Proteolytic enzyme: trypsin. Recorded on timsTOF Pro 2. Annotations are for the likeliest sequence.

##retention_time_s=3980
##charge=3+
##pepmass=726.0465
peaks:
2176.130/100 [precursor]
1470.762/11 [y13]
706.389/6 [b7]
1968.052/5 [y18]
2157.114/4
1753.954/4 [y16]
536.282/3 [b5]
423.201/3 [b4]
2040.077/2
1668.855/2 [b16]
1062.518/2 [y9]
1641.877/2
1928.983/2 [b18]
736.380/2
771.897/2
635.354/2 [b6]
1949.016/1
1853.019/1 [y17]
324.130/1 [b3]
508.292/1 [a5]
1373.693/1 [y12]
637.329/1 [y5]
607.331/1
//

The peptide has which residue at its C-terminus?
Lysine [K].

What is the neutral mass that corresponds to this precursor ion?
2175.118 Da, the result of (m/z minus 1.00728) times 3.

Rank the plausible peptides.
1) HADVIVAPPTLPGRDEPYTK: confident

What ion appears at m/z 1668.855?
That's b16 at m/z 1668.855, in other words the first 16 residues (HADVIVAPPTLPGRDE), charge 1+.

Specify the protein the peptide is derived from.
Calcium-activated chloride channel regulator 4 (CLCA4, Q14CN2), residues 100 to 119.

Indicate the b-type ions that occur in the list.
b3, b4, b5, b6, b7, b16 and b18.